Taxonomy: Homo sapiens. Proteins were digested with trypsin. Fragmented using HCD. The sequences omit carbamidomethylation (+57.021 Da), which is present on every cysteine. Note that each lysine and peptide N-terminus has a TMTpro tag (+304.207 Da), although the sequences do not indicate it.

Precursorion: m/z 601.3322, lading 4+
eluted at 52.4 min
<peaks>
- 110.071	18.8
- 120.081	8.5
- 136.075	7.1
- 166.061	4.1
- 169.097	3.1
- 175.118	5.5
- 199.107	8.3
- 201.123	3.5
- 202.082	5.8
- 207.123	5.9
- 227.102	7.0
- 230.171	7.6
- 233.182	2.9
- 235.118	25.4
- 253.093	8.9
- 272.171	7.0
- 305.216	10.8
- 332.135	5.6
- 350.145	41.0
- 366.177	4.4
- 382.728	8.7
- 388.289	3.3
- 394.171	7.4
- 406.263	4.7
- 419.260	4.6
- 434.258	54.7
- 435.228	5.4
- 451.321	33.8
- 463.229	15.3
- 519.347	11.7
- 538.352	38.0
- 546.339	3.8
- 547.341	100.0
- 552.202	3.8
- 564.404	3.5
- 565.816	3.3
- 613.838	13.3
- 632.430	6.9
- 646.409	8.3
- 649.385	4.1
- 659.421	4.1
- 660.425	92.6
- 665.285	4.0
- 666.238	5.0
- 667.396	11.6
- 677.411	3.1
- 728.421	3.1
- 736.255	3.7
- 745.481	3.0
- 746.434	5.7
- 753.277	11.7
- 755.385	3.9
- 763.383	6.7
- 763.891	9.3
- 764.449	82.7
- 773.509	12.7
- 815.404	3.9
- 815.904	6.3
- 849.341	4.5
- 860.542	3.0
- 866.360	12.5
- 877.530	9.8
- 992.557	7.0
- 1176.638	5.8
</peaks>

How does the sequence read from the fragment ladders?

With a charge of 4+, the precursor at m/z 601.3322 amounts to 2401.300 Da as a neutral molecule.

y ions read from the C-terminal end; the starting point is water plus a proton (19.018):
y1 451.321: +432.303 = K(+304.21)
y2 538.352: +87.031 = S
y3 667.396: +129.044 = E
y4 764.449: +97.053 = P
y5 877.530: +113.081 = L/I
y6 992.557: +115.027 = D
Intact peptide (MH+) less the final y ion: 1409.75 = a gap, not read here

b ladder, starting at 1.007 for a proton, read from the N-terminus:
b1 434.258: +433.251 = E with the terminal +304.21
b2 547.341: +113.083 = L/I
b3 660.425: +113.084 = L/I
b4 773.509: +113.084 = L/I
b5 860.542: +87.033 = S
b? 1176.638: +316.096 = a gap, not read here

The complement of y 992.557 lies 234.12 from b 1176.638: a gap (could be A + Y, or F + S, or H + P, in either order)

What the steps support is ELLLS[gap 316.096][gap 234.12]DLPESK; they leave the rest open. L stands for leucine or isoleucine, which have the same mass.

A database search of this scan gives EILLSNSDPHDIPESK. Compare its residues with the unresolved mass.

- NSD: calculated 316.102, observed 316.096
- PH: calculated 234.112, observed 234.12
Peptide mass: 2401.299 Da (calculated).

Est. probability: 0.99
Peak annotations: 451.321 = y(1); 538.352 = y(2); 667.396 = y(3); 764.449 = y(4); 382.728 = y(4)^2; 877.530 = y(5); 992.557 = y(6); 613.838 = y(8)^2; 815.404 = y(12)^2; 434.258 = b(1); 547.341 = b(2); 660.425 = b(3); 773.509 = b(4); 860.542 = b(5); 1176.638 = b(8); 649.385 = y(3)-18; 746.434 = y(4)-18; 406.263 = a(1); 519.347 = a(2); 632.430 = a(3); 199.107 = int(PE-28); 201.123 = int(LS); 202.082 = int(SN); 207.123 = int(PH-28); 227.102 = int(PE); 235.118 = int(PH); 253.093 = int(HD); 350.145 = int(DPH); 366.177 = int(HDI); 463.229 = int(PHDI); 110.071 = imm H; 305.216 = whole tag; 815.904 = y(12)^2 13C